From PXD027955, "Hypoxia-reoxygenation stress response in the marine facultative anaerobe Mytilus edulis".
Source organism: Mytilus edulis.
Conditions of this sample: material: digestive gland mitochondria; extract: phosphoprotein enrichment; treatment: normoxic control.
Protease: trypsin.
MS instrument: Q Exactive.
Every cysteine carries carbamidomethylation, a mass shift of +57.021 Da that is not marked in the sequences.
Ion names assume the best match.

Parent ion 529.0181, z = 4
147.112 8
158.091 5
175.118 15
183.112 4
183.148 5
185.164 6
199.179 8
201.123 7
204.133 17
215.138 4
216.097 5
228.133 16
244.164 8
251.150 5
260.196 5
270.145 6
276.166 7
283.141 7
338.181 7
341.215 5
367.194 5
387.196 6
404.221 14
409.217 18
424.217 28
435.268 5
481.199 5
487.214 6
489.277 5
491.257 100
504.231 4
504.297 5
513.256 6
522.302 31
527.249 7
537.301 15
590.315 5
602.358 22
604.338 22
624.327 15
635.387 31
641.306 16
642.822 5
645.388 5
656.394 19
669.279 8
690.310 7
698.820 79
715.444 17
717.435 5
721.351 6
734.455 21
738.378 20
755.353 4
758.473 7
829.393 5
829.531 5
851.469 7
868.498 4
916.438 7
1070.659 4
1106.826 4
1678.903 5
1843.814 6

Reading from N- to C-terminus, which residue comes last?
Arginine [R].

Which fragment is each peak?
y1 +R at 175.118; y2 +T at 276.166; y3 +Q at 404.221; y4 +S at 491.257; y5 +L at 604.338; y11^2 at 642.822; b5 at 487.214; b8 +QLT at 829.393; b9 +S at 916.438; b10^2 +H at 527.249; b12^2 +LD at 641.306; b13^2 +D at 698.820; b14^2 +L at 755.353; y1-NH3 at 158.091; y3-NH3 at 387.196; y10-H2O^2 at 590.315; b13-NH3^2 at 690.310; internal LS-H2O at 183.112; internal LS at 201.123; internal LT at 215.138; internal SQ at 216.097; internal HL at 251.150; internal SHL at 338.181; internal HLDD at 481.199

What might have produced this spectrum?
KGGEDQLTSHLDDLLSQTR
How sure: 99%

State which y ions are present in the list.
y1, y2, y3, y4, y5 and y11.

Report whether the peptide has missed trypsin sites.
1 altogether: after K1.

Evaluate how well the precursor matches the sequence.
Taking 529.0185 as the calculated m/z, the error equals -0.7 ppm.

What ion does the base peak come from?
Identity of m/z 491.257: y4 - the last 4 residues (SQTR), charge 1+.